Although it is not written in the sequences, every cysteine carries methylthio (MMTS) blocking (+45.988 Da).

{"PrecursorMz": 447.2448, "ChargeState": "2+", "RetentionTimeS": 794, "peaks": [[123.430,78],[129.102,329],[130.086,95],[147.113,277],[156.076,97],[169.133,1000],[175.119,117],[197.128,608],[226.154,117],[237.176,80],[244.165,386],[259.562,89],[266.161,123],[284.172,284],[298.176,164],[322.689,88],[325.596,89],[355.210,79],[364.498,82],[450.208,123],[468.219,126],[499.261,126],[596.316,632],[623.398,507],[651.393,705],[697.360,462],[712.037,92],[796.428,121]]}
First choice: PVTPGSAHK
Est. probability: 99%
PTMs: none
Intensity explained: 62%
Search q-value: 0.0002
From protein: Ig-like domain-containing protein (MARPO_0023s0068, A0A2R6XCJ3)
Location: 345-353
Measured neutral mass: 892.475 Da
Peptide ends: one end was not made by the enzyme
Residues the ladder does not order: G5-S6
Interpreted peaks: 169.133 -> a(2)+, 596.316 -> y(6)+, 197.128 -> b(2)+, 697.360 -> y(7)+, 129.102 -> y(1)-H2O+, 284.172 -> y(2)+, 147.113 -> y(1)+, 298.176 -> b(3)+, 499.261 -> y(5)+, 450.208 -> int PGSAH, 266.161 -> y(2)-H2O+, 796.428 -> y(8)+, 130.086 -> y(1)-NH3+, 355.210 -> y(3)+

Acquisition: organism=Marchantia polymorpha. Proteolysis: trypsin. Acquired on Orbitrap Exploris 480 with HCD.